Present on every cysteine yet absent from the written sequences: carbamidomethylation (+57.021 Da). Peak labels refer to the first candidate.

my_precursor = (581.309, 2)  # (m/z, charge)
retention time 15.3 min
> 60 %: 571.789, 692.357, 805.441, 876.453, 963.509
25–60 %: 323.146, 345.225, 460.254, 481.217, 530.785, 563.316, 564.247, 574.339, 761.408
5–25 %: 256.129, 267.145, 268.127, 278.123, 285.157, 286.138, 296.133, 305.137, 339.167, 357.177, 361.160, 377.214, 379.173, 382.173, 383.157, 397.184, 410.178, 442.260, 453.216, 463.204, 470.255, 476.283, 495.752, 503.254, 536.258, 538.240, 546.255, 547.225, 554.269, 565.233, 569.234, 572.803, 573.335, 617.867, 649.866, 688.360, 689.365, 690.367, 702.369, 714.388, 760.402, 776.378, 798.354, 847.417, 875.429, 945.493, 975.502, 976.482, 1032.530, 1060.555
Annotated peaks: y3 +TTR 377.21, y4 +V 476.28, y5 +S 563.32, y6 +E 692.36, y7 +L 805.44, y9 +SA 963.51, y10 +P 1060.56, y10 2+ 530.79, b3 +TPS 286.14, b4 +A 357.18, y9-H2O 945.49, b3-H2O 268.13, b4-H2O 339.17, internal-PSA 256.13
Top candidate: TPSALESVTTR
Conf.: very high
Modified residues: none; Chemical formula: C48H84N14O19; Intensity explained: 31%; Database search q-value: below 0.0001; Organism: Myxococcus xanthus; Measured neutral mass: 1160.603 Da; Residues the ladder does not order: T9-R11

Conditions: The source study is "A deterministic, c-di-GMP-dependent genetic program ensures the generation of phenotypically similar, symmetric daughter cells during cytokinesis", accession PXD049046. Source organism: Myxococcus xanthus. Recorded for this sample: material: cells; treatment: biotin 100 µM and cephalexin 35 µg/ml; time: 4 h; medium: 1% CTT liquid medium; extract: streptavidin enrichment of biotinylated proteins, on-bead tryptic digest. The peptides come from proteins digested with trypsin. Fragmentation was carried out by HCD, with Orbitrap Exploris 480 as the instrument.